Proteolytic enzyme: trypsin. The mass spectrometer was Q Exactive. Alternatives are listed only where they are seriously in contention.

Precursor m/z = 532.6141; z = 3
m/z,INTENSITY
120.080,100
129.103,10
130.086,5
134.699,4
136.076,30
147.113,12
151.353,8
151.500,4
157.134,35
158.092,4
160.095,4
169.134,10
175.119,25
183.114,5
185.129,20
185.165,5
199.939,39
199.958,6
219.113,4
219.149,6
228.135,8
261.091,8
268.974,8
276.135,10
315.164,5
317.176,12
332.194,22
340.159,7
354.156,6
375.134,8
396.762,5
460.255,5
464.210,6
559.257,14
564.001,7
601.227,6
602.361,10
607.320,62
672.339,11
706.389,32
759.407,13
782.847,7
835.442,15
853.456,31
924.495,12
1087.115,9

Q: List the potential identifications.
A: ALMENIAFVFQNAK (0.99)

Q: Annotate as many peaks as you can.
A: 147.113 y1, 332.194 y3, 460.255 y4, 607.320 y5, 706.389 y6, 853.456 y7, 924.495 y8, 185.129 b2, 559.257 b5, 672.339 b6, 129.103 y1-H2O, 130.086 y1-NH3, 315.164 y3-NH3, 157.134 a2, 219.113 internal-AF, 228.135 internal-NI, 261.091 internal-ME, 276.135 internal-FQ, 375.134 internal-MEN, 120.080 immonium F